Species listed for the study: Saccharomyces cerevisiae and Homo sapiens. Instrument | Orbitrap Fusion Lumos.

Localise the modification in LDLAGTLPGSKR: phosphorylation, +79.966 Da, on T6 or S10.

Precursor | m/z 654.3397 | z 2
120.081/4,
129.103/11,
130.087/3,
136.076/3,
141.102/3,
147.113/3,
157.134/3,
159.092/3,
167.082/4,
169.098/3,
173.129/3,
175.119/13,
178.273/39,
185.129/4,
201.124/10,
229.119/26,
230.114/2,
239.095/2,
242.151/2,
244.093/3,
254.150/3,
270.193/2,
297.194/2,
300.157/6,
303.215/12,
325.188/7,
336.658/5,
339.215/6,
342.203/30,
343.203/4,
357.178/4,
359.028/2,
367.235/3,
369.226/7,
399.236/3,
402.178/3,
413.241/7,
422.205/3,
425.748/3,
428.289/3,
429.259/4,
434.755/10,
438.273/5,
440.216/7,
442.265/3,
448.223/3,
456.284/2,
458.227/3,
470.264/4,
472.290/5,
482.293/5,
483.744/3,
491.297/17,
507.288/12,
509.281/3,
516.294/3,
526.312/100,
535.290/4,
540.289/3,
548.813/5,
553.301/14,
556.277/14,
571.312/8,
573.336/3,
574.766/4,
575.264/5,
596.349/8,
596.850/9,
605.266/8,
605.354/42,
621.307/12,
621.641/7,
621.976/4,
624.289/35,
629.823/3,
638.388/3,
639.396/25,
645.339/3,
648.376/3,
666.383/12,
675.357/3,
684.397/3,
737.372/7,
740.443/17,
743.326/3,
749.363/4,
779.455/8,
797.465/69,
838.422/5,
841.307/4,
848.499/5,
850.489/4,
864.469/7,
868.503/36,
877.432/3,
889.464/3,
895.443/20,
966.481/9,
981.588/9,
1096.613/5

Modified at S10: LDLAGTLPGS[+79.9663]KR. b6 at 571.312, y5 at 624.289 and y6 at 737.372 can be explained by S10 but not by T6.

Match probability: 99%
Fragment matches:
  157.134 internal-LA-CO
  175.119 y1
  185.129 internal-LA
  201.124 a2
  229.119 b2
  230.114 internal-AGT
  242.151 internal-LAG
  300.157 internal-DLA
  303.215 y2
  342.203 b3
  343.203 internal-LAGT
  357.178 internal-DLAG
  399.236 y8-H3PO4++
  413.241 b4
  429.259 y4-H3PO4
  434.755 y9-H3PO4++
  442.265 a5
  448.223 y8++
  470.264 b5
  483.744 y9++
  491.297 y10-H3PO4++
  526.312 y5-H3PO4
  540.289 y10++
  548.813 y11-H3PO4++
  553.301 b6-H2O
  571.312 b6
  605.354 p-H3PO4++
  624.289 y5
  639.396 y6-H3PO4
  645.339 p-H2O++
  666.383 b7-H2O
  684.397 b7
  737.372 y6
  740.443 y7-H3PO4
  797.465 y8-H3PO4
  838.422 y7
  868.503 y9-H3PO4
  877.432 y8-H2O
  895.443 y8
  966.481 y9
  981.588 y10-H3PO4
  1096.613 y11-H3PO4